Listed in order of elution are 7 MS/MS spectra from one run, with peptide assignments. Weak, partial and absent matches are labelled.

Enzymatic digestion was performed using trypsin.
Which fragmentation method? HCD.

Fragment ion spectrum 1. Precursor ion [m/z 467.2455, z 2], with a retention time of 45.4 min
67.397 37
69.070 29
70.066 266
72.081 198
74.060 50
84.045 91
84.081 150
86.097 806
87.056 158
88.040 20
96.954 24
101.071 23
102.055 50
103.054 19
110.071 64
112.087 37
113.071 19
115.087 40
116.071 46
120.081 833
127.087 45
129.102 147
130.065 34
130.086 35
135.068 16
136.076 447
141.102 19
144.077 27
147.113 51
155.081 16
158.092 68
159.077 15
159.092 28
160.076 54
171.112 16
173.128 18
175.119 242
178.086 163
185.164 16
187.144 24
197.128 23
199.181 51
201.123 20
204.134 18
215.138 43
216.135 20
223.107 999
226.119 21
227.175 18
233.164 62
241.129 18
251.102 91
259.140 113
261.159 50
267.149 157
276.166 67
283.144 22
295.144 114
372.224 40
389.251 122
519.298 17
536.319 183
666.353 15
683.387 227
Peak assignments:
74.060 → imm. T
86.097 → imm. L/I
112.087 → imm. R-17
120.081 → imm. F
136.076 → imm. Y
158.092 → y1-17
175.119 → y1
187.144 → int. LT-28
197.128 → int. LT-18
215.138 → int. LT
223.107 → a2
233.164 → int. FL-28
251.102 → b2
259.140 → y2-17
261.159 → int. FL
267.149 → int. FF-28
276.166 → y2
295.144 → int. FF
372.224 → y3-17
389.251 → y3
519.298 → y4-17
536.319 → y4
683.387 → y5
Match: SYFFLTR - very high, 98%
Cleavages seen: 5 of 6

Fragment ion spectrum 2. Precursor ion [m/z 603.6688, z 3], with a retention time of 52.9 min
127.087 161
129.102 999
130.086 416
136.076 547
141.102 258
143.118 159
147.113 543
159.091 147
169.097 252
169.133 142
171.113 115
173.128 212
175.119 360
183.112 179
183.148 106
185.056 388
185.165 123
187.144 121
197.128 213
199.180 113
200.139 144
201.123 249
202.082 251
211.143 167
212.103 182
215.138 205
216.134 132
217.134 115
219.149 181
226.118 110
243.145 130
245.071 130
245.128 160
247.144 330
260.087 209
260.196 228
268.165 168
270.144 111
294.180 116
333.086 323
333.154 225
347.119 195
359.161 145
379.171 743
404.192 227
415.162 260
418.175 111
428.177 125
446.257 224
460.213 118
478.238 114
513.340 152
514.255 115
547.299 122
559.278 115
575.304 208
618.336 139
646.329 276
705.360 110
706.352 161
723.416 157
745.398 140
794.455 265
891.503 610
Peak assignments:
129.102 → y1-18
130.086 → y1-17
147.113 → y1
173.128 → a2
183.112 → b2-18
201.123 → b2
226.118 → int. PAG
260.087 → int. SGD
268.165 → int. PVA
270.144 → b3-18
347.119 → int. SSGD
379.171 → int. PAGH[+15.9949]
446.257 → y9^2+
513.340 → y5
559.278 → b6
706.352 → b7
723.416 → y7
794.455 → y8
891.503 → y9
Match: LSSGDVFVIPAGH[+15.9949]PVAVK - very low, 20% or LSSGDVFVIPAGHPVSVK - very low, 15%
More than one sequence is compatible with the scan.

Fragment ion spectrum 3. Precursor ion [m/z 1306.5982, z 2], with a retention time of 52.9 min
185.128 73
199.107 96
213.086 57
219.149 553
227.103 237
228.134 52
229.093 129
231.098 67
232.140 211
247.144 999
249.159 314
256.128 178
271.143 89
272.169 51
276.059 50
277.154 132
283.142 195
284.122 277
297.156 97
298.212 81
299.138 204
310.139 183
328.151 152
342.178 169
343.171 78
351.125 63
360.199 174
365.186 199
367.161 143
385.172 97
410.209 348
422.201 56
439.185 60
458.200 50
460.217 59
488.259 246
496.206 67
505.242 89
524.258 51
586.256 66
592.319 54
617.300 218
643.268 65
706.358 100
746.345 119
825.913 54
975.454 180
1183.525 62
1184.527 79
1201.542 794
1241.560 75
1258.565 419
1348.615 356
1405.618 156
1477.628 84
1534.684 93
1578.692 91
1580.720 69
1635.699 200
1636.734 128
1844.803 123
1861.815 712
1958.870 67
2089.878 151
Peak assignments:
199.107 → int. PE-28
213.086 → int. ET-18
219.149 → a2
227.103 → int. PE
228.134 → int. LGG
229.093 → int. GGN
231.098 → int. ET
232.140 → y2
247.144 → b2
249.159 → int. YL-28
277.154 → int. YL
310.139 → int. PET-18
328.151 → int. PET
342.178 → int. LGGN
343.171 → y3-17
360.199 → y3
410.209 → b3
488.259 → y4
617.300 → y5
746.345 → y6
975.454 → y8
1183.525 → y20^2+
1184.527 → y10-17
1201.542 → y10
1348.615 → y11
1534.684 → y12
1635.699 → y13
1844.803 → y15-17
1861.815 → y15
1958.870 → y16-17
2089.878 → y18
Match: VFYLGGNPETE[+57.0215]FPETQEEQQGR - moderate, 65% or VFYLGGNPE[+57.0215]TEFPETQEEQQGR - very low, 5%
The doubt is over which residue is modified.

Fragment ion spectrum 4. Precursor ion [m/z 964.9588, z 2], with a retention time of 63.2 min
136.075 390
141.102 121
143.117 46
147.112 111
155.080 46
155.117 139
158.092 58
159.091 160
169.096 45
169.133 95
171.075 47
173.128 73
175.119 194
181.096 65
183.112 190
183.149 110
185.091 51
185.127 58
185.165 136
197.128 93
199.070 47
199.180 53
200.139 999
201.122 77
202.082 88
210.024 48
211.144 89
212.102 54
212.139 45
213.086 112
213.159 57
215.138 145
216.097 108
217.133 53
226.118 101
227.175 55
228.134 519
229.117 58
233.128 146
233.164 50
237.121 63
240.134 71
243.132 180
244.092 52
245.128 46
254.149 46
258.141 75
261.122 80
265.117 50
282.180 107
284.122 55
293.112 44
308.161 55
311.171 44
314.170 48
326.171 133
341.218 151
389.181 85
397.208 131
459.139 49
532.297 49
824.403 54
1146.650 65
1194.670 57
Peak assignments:
136.075 → imm. Y
147.112 → y1
200.139 → a2
228.134 → b2
258.141 → y2-18
314.170 → int. LEA
341.218 → b3
532.297 → y4
824.403 → y6
Match: NILEASFNTDYEE[+14.0157]IEK - very low, 30% or NILEASFNTDYEEIE[+14.0157]K - very low, 5%
The doubt is over which residue is modified.

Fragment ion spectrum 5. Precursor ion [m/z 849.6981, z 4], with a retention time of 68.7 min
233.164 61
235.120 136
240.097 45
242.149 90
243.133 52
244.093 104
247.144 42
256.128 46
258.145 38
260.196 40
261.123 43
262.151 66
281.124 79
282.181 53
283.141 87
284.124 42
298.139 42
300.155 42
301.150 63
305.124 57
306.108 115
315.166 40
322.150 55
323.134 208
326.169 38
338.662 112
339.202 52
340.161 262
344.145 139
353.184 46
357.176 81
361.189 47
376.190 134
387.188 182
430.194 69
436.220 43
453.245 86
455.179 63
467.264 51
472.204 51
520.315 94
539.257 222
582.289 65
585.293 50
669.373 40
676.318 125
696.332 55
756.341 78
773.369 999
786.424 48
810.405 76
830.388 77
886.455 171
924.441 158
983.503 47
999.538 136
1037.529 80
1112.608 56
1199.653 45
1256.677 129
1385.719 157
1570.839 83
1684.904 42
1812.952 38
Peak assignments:
242.149 → int. GAL
261.123 → b2
262.151 → y2
315.166 → int. KEG
338.662 → y5^2+
339.202 → int. PQL
344.145 → int. DLD
357.176 → int. LQD
361.189 → a3
376.190 → y3
387.188 → y6^2+
467.264 → int. PQLQ
472.204 → int. QDLD
539.257 → y4
582.289 → int. PQLQD
676.318 → y5
756.341 → y6-17
773.369 → y6
886.455 → y7
Match: YPQLQDLDIFISSVEIKEGALM[+15.9949]LPHYNSR via the M+3 peak - high, 85%
Cleavages seen: 7 of 28

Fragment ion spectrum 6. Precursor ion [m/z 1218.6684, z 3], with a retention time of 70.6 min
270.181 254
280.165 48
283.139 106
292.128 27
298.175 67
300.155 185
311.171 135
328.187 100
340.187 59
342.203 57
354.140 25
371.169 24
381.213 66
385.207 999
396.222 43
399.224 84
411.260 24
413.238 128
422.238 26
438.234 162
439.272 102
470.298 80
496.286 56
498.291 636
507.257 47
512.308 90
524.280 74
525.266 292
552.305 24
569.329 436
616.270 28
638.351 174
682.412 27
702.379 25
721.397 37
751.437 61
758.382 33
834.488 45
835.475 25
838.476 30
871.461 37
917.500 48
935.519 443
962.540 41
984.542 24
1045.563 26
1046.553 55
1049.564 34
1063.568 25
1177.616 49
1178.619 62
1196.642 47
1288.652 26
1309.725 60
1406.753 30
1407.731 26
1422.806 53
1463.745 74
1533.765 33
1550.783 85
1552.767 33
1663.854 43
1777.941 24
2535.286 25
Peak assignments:
270.181 → b2
280.165 → int. PSL-18
283.139 → int. PGQ
292.128 → int. SGF
298.175 → int. PSL
300.155 → int. DLA
311.171 → int. PVN
342.203 → int. LDL
371.169 → int. QNQ
381.213 → y3
385.207 → b3
396.222 → int. PGQL
411.260 → int. PSLL
413.238 → int. LDLA
438.234 → y4
470.298 → a4
498.291 → b4
507.257 → y5-18
524.280 → int. PGQLQ
525.266 → y5
569.329 → b5
638.351 → y6
682.412 → b6
751.437 → y7
917.500 → y9-18
935.519 → y9
1045.563 → y10-18
1046.553 → y10-17
1063.568 → y10
1177.616 → y11
1178.619 → y11 13C
1288.652 → y12-17
1463.745 → y14
1533.765 → y15-17
1550.783 → y15
1663.854 → y16
Match: [+57.0215]-VLDLAIPVNKPGQLQSFLLSGTQNQPSLLSGFSK - moderate, 75%

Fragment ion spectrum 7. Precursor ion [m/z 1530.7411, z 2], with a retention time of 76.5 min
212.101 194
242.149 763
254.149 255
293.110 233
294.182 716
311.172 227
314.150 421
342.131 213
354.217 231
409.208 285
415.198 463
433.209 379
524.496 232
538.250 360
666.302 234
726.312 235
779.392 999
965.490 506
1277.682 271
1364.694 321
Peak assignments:
242.149 → int. LQ
293.110 → int. YE
294.182 → y2
409.208 → y3
433.209 → int. PSFT
538.250 → y4
666.302 → y5
779.392 → y6
965.490 → y8
1277.682 → y11
1364.694 → y12
Match: NDPSFTYEETVQTAISALQSVLQEDFK - high, 90%
Cleavages seen: 8 of 26